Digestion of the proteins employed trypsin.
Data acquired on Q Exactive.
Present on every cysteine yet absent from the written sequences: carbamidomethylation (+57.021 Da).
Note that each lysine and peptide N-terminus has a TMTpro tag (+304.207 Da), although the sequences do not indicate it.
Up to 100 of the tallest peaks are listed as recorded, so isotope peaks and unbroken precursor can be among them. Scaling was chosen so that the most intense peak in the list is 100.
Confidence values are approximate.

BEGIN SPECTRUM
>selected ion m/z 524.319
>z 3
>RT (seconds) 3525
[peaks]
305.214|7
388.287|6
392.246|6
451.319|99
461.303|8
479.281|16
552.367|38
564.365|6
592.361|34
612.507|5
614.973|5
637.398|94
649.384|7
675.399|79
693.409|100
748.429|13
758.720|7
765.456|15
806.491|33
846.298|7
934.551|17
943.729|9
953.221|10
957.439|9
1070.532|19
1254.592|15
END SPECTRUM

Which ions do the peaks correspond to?
ion	m/z
y1	451.32
y2	637.40
y3	765.46
b1	392.25
b2	479.28
b3	592.36
b4	693.41
b5	806.49
b6	934.55
y3-NH3	748.43
b4-H2O	675.40
a3	564.37
whole tag	305.21

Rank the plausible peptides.
SSLTLQWK (confident, 99%)

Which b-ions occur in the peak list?
b1, b2, b3, b4, b5 and b6.